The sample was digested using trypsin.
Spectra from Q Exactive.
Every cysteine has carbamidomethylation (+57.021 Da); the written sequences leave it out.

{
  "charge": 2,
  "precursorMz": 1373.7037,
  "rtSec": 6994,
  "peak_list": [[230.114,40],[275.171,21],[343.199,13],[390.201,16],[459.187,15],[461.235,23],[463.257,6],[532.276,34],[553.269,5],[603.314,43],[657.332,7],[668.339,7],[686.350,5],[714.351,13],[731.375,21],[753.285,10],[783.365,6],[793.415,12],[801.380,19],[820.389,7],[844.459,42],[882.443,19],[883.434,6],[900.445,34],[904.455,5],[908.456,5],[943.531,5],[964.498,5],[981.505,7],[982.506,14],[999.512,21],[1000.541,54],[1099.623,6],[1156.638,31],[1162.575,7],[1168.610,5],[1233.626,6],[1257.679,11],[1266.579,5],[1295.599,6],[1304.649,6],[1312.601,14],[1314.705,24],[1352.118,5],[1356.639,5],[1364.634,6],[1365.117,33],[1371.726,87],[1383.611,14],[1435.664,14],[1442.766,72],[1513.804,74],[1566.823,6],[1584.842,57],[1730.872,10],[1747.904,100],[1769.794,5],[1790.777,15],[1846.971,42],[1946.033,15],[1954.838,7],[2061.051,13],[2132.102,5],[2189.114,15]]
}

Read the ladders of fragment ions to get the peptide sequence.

Precursor m/z = 1373.7037, charge = 2+, neutral mass = 2745.393 Da.

The y-ion series, read from the C-terminus, with a start of 19.018 (water plus a proton):
y(n) 275.171: +256.153 = a gap that fits K + Q (order open)
y(n) 390.201: +115.030 = D
y(n) 461.235: +71.034 = A
y(n) 532.276: +71.041 = A
y(n) 603.314: +71.038 = A
y(n) 731.375: +128.061 = Q
y(n) 844.459: +113.084 = L/I
y(n) 943.531: +99.072 = V
y(n) 1000.541: +57.010 = G
y(n) 1099.623: +99.082 = V
y(n) 1156.638: +57.015 = G
y(n) 1257.679: +101.041 = T
y(n) 1314.705: +57.026 = G
y(n) 1371.726: +57.021 = G
y(n) 1442.766: +71.040 = A
y(n) 1513.804: +71.038 = A
y(n) 1584.842: +71.038 = A
y(n) 1747.904: +163.062 = Y
y(n) 1846.971: +99.067 = V
y(n) 1946.033: +99.062 = V
y(n) 2061.051: +115.018 = D
y(n) 2132.102: +71.051 = A
y(n) 2189.114: +57.012 = G
The last y ion falls 557.29 short of MH+, which corresponds to a gap of unknown composition

From a start of one proton (1.007), the b ions read from the N-terminal end:
b2 230.114: +229.107 = a gap that fits Q + T (order open)
b3 343.199: +113.085 = L/I
b(n) 686.350: +343.151 = a gap of unknown composition
b(n) 801.380: +115.030 = D
b(n) 900.445: +99.065 = V
b(n) 999.512: +99.067 = V
b(n) 1162.575: +163.063 = Y
b(n) 1233.626: +71.051 = A
b(n) 1304.649: +71.023 = A

Joining the ladders at b 343.199 and y 2189.114: 215.09 = a gap that fits N + T, or Q + S (order open)

What the steps support is {229.107}L{215.09}GADVVYAAAGGTGVGVLQAAAD{256.153}; they leave the rest open. Read L as L or I.

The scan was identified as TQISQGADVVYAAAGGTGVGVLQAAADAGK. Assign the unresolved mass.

The gap of 229.107 is TQ, calculated 229.106.
The gap of 215.09 is SQ, calculated 215.091.
The gap of 256.153 is AGK, calculated 256.154.
Calculated mass 2745.393 Da; observed 2745.393 Da.

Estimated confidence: high
Assigned peaks: 275.171 is y(3), 390.201 is y(4), 461.235 is y(5), 532.276 is y(6), 603.314 is y(7), 731.375 is y(8), 844.459 is y(9), 943.531 is y(10), 1000.541 is y(11), 1099.623 is y(12), 1156.638 is y(13), 1257.679 is y(14), 1314.705 is y(15), 1371.726 is y(16), 1442.766 is y(17), 1513.804 is y(18), 1584.842 is y(19), 1747.904 is y(20), 1846.971 is y(21), 1946.033 is y(22), 2061.051 is y(23), 2132.102 is y(24), 2189.114 is y(25), 230.114 is b(2), 343.199 is b(3), 686.350 is b(7), 801.380 is b(8), 900.445 is b(9), 999.512 is b(10), 1162.575 is b(11), 1233.626 is b(12), 1304.649 is b(13), 714.351 is y(8)-NH3, 1566.823 is y(19)-H2O, 1730.872 is y(20)-NH3, 668.339 is b(7)-H2O, 783.365 is b(8)-H2O, 882.443 is b(9)-H2O, 981.505 is b(10)-H2O